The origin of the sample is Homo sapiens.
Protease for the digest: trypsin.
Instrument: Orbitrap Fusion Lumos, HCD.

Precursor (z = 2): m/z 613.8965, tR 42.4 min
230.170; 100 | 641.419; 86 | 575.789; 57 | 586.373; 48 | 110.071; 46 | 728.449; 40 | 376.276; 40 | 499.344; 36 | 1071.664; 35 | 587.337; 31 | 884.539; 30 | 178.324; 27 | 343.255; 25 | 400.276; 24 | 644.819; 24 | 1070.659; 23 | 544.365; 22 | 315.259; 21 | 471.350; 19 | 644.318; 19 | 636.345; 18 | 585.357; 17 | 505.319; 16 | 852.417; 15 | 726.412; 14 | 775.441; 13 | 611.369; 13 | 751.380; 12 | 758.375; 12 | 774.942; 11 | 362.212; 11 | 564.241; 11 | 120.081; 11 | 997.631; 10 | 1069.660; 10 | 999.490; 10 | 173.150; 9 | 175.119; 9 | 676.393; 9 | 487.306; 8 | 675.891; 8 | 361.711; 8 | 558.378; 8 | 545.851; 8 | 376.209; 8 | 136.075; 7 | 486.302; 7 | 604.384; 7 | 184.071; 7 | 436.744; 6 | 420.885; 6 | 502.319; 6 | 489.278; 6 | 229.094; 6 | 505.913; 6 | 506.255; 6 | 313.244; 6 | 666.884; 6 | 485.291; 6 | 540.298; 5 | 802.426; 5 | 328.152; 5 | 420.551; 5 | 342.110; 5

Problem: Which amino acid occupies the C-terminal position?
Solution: Lysine, i.e. K.

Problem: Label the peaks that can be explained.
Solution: y1 +K(tmt) 376.276; y3 +PA 544.365; y4 +P 641.419; y5 +S 728.449; y7 +GV 884.539; b1 +(tmt)-I 343.255; b2 +G 400.276; b3 +V 499.344; b4 +S 586.373; a1 315.259; a3 471.350; a4 558.378; tag ion 230.170

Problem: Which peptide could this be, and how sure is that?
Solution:
- (tmt)-IGVSPPAK(tmt), high, 99%

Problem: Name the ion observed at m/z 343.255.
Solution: Peak m/z 343.255 -> b1: the first residue (I), charge 1+.

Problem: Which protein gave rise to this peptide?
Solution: Serine protease 23 (PRSS23, O95084), residues 263 to 270.

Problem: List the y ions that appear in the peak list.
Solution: y1, y3, y4, y5 and y7.

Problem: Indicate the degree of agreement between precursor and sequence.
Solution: Calculated m/z: 613.8973; error: -1.3 ppm.